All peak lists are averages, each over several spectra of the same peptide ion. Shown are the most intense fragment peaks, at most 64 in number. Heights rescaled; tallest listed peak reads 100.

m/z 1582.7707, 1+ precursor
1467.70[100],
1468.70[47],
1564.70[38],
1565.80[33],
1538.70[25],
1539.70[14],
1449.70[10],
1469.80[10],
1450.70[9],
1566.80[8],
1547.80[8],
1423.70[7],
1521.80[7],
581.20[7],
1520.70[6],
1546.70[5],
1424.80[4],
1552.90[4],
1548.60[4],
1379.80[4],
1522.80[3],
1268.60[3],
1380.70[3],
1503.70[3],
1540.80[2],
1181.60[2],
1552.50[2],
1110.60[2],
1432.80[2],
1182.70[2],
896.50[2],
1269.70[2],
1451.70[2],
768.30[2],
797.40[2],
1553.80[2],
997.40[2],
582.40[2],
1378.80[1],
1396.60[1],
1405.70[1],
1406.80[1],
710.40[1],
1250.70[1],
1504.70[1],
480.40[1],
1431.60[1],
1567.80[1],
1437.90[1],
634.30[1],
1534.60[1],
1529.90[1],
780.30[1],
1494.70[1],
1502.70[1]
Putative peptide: DAQSALTVSETTFGR (99%)
Elemental formula: C66H107N19O26 | Calculated monoisotopic mass: 1581.7635 Da | Explained intensity: 53% | Bond coverage: 4 of 14
Assignments:
* 1110.60 = y10
* 1181.60 = y11
* 1182.70 = y11 M+1
* 1268.60 = y12
* 1269.70 = y12 M+1
* 1449.70 = y14-H2O
* 1450.70 = y14-H2O M+1
* 1467.70 = y14
* 1468.70 = y14 M+1
* 1564.70 = parent-H2O

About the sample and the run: Material from Escherichia coli was analysed. Fragmentation mode: CID. Low-resolution MS/MS; allow 0.5 m/z on fragment masses.